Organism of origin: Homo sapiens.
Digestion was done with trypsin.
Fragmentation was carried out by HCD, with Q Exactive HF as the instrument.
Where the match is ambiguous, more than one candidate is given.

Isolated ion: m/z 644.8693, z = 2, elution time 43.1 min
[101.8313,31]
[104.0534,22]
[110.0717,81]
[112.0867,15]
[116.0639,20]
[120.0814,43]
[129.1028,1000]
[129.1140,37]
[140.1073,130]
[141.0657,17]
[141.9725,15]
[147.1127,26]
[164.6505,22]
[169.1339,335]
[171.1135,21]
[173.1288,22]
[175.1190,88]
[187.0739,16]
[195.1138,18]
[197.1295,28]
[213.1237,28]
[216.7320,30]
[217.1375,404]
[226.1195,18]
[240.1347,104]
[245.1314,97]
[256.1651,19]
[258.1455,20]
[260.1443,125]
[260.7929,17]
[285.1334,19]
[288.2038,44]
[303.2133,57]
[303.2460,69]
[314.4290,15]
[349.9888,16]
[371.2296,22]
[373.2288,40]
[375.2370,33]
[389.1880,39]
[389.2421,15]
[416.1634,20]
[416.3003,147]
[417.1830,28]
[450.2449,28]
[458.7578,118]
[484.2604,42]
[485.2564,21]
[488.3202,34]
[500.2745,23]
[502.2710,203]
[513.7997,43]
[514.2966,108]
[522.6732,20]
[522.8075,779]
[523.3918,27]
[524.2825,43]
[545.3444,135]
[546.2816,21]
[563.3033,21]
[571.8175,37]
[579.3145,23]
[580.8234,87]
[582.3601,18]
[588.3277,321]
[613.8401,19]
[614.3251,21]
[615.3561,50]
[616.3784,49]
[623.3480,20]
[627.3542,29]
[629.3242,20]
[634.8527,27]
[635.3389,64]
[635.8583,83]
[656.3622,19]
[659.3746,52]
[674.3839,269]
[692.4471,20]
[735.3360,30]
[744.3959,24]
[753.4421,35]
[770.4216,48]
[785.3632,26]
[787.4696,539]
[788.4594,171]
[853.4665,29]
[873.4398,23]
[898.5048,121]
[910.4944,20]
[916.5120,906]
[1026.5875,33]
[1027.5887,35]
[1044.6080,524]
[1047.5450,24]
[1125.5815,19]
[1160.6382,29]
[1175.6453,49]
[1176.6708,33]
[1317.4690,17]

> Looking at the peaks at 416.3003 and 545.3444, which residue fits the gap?
Subtraction gives 129.0441, which matches the residue mass of glutamate (E) (129.0426).

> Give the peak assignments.
147.1127: y_1 +K
303.2133: y_2 +R
416.3003: y_3 +I
545.3444: y_4 +E
674.3839: y_5 +E
787.4696: y_6 +L
916.5120: y_7 +E
458.7578: y_7^2
1044.6080: y_8 +K
522.8075: y_8^2
1175.6453: y_9 +M
588.3277: y_9^2
245.1314: b_2 +LM
373.2288: b_3 +K
502.2710: b_4 +E
615.3561: b_5 +L
744.3959: b_6 +E
873.4398: b_7 +E
571.8175: b_9^2 +IR
129.1028: y_1-H2O
898.5048: y_7-H2O
450.2449: y_7-NH3^2
1026.5875: y_8-H2O
1027.5887: y_8-NH3
513.7997: y_8-H2O^2
514.2966: y_8-NH3^2
579.3145: y_9-H2O^2
484.2604: b_4-H2O
485.2564: b_8-NH3^2
563.3033: b_9-NH3^2
217.1375: a_2
635.8583: p-H2O^2
240.1347: int. KE-H2O
258.1455: int. KE
260.1443: int. MK
371.2296: int. KEL
389.1880: int. MKE
500.2745: int. KELE
104.0534: M immonium
112.0867: R-NH3 immonium
129.1140: R immonium

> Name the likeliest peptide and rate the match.
LMKELEEIRK (99%)

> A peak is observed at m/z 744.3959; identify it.
m/z: 744.3959 | Ion: b_6 | Description: the first 6 residues (LMKELE), charge 1+